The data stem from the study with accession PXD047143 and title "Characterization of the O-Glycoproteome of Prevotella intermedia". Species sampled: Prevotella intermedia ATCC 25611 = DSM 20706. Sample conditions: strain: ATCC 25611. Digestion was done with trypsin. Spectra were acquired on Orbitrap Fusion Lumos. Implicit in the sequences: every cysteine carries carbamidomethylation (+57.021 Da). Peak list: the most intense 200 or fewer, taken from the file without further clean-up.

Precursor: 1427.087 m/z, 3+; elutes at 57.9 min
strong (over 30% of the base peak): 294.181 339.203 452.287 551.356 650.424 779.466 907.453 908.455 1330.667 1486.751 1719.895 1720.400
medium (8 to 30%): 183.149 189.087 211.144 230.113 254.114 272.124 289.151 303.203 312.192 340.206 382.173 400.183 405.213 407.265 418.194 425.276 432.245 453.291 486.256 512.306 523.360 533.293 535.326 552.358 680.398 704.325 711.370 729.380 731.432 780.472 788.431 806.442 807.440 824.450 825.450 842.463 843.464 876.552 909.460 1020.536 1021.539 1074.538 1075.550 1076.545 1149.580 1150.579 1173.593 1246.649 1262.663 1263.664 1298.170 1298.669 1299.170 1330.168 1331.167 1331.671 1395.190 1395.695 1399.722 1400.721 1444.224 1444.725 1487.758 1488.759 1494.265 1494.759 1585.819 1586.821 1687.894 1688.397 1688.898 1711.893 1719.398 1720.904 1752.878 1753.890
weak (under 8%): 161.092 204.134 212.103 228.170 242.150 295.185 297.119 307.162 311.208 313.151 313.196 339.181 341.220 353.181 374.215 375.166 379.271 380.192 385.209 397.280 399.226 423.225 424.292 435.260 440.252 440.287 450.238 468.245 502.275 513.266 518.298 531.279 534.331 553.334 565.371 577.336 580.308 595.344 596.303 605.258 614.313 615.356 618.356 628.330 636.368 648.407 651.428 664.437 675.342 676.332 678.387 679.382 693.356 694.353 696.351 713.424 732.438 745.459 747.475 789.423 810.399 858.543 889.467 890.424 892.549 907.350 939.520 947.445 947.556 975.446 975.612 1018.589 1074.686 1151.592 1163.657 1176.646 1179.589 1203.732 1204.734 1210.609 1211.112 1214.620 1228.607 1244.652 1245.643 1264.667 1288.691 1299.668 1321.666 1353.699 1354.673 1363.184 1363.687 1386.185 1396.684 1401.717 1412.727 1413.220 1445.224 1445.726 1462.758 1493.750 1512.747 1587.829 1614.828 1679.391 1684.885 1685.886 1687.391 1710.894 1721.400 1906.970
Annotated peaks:
y2 204.13
y3 303.20
y4 432.25
y5 533.29
y6 696.35
y7 810.40
y8 907.45
y9 1020.54
y10 1149.58
y11 1262.66
y12 1399.72
y13 1486.75
y14 1585.82
y15 1684.89
y22²⁺ 1210.61
y25²⁺ 1330.17
y27²⁺ 1444.22
y28²⁺ 1493.75
y32²⁺ 1719.40
b2 189.09
b4 418.19
b6 628.33
b7 729.38
b8 842.46
b9 939.52
y8-NH3 890.42
y11-H2O 1244.65
y25-CH4SO²⁺ 1298.17
y25-NH3²⁺ 1321.67
y26-NH3²⁺ 1386.19
y32-CH4SO²⁺ 1687.39
y32-NH3²⁺ 1710.89
b3-H2O 272.12
b4-H2O 400.18
b7-H2O 711.37
b8-H2O 824.45
a2 161.09
int. AGT-H2O 212.10
int. AGT 230.11
int. PLT-H2O 294.18
int. PLT 312.19
int. QPL 339.20
int. QLV 341.22
int. PNY 375.17
int. HIE 380.19
int. PLTL 425.28
int. TQPL 440.25
int. QLVV 440.29
int. LPLQ 452.29
int. PLQLV 551.36
int. PNYTE 605.26
int. PLQLVV 650.42
int. PNYTEV 704.33
int. PLT-H2O 13C 295.19
int. PLT 13C 313.20
int. QPL 13C 340.21
int. LPLQ 13C 453.29
int. PLQLV 13C 552.36
int. PLQLVV 13C 651.43
b8-H2O 13C 825.45
b8 13C 843.46
y8 13C 908.46
y8 13C2 909.46
y9 13C 1021.54
y10 13C 1150.58
y10 13C2 1151.59
y22²⁺ 13C 1211.11
y11 13C 1263.66
y11 13C2 1264.67
y25-CH4SO²⁺ 13C 1298.67
y25-CH4SO²⁺ 13C2 1299.17
y25-CH4SO²⁺ 13C3 1299.67
y25²⁺ 13C 1330.67
y25²⁺ 13C2 1331.17
y25²⁺ 13C3 1331.67
y12 13C 1400.72
y12 13C2 1401.72
y27²⁺ 13C 1444.73
y27²⁺ 13C2 1445.22
y27²⁺ 13C3 1445.73
y13 13C 1487.76
y13 13C2 1488.76
y28²⁺ 13C 1494.27
y28²⁺ 13C2 1494.76
y14 13C 1586.82
y14 13C2 1587.83
y15 13C 1685.89
y32-CH4SO²⁺ 13C 1687.89
y32-CH4SO²⁺ 13C2 1688.40
y32-CH4SO²⁺ 13C3 1688.90
y32²⁺ 13C 1719.90
y32²⁺ 13C2 1720.40
y32²⁺ 13C3 1720.90
Proposed peptide: STTQPLTLPLQLVVEPAAGTTM[Oxidation]SELVVSHIELPNYTEVGK (secure, 99%)
Mods: oxidation on M22
Chemical formula: C190H312N46O63S
Calculated mass: 4278.2345 Da
Explained intensity: 65%
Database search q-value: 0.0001
Precursor neutral mass: 4278.239 Da
Residues whose order the peaks leave open: S1-T2, T3-Q4, P5-L6, L10-L12, V14-E15, P16-A18, G19-L25, G39-K40